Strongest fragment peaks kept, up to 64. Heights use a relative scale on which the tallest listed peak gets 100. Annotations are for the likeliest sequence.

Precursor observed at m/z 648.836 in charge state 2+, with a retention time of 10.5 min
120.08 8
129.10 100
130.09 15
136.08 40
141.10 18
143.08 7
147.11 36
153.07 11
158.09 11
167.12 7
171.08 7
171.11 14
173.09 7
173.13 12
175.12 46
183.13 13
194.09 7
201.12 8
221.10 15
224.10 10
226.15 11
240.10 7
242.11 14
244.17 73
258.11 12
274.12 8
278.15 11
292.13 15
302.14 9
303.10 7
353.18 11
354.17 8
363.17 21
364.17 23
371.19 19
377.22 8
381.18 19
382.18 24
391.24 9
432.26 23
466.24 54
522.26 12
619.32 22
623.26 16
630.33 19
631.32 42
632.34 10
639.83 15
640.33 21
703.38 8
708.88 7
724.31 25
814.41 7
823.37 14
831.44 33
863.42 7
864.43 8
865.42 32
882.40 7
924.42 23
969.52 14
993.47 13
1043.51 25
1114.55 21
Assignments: 466.24 is b4+; 175.12 is y1+; 831.44 is y8+; 865.42 is b8+; 1043.51 is y10+; 432.26 is y4+; 640.33 is p-NH3++; 1114.55 is y11+; 371.19 is AEIG internal; 639.83 is p-H2O++; 183.13 is b1+; 522.26 is y10++; 158.09 is y1-NH3+; 632.34 is y6+; 302.14 is y3-NH3+; 703.38 is y7+; 814.41 is y8-NH3+
Assignment: [+26.0157]-RAPDQAAEIGSR
Certainty: 0.90
PTMs: an acetaldehyde adduct on the N-terminus; Calculated monoisotopic mass: 1295.6582 Da; Explained intensity: 30%; Source protein: Mitochondrial import inner membrane translocase subunit TIM50 (TIMM50, Q3ZCQ8); Location: 32-43; Measured neutral mass: 1295.657 Da; Order not shown by the fragments: P3-D4, A7-E8, I9-S11

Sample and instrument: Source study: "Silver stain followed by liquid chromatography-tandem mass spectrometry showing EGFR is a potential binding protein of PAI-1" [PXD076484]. This one is from Homo sapiens. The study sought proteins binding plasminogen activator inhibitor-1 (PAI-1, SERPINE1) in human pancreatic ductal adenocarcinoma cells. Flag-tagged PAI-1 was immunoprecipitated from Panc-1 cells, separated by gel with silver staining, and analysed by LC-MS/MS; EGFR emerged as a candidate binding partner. Enzyme: trypsin. Acquisition: HCD on Q Exactive Plus.